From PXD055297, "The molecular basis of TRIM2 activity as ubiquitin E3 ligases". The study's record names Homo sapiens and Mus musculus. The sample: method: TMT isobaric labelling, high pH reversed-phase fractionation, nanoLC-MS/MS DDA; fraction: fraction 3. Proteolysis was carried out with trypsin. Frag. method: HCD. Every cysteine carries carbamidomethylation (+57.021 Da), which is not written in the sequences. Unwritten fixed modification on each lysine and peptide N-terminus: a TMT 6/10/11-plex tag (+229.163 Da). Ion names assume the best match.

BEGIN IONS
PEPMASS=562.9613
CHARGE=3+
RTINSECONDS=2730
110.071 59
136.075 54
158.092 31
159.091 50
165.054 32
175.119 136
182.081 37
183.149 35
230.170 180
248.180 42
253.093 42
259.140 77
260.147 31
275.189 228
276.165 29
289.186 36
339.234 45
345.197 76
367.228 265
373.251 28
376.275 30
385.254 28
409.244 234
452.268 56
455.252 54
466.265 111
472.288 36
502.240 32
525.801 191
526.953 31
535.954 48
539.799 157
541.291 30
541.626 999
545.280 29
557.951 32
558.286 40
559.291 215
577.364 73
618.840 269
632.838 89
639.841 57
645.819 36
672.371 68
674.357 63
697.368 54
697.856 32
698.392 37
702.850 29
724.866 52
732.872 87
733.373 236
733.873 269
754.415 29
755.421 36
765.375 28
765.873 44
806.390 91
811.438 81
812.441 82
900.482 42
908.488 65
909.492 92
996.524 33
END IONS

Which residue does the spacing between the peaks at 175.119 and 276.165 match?
They sit 101.046 apart, and that matches threonine (T) (residue mass 101.048).

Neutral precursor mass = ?
Mass (neutral) 1685.862 Da, computed as (m/z − 1.00728) × 3.

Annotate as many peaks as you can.
541.626 p-CH4SO^3+
409.244 b_3^2+
230.170 intact tag
539.799 b_5^2+
175.119 y_1
466.265 b_4^2+
806.390 y_6-CH4SO
632.838 b_6^2+
259.140 y_2-NH3
345.197 b_1
159.091 imm. W
158.092 y_1-NH3
545.280 y_4-CH4SO
276.165 y_2

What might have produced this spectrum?
DKDNFWM(ox)TR (very high, 99%)
Further peaks fit a co-eluting peptide: HPLLSPGGPQSPLR (3+), giving y_3 385.254, y_4 472.288, b_3 577.364, y_7 754.415, y_8 811.438, y_9 908.488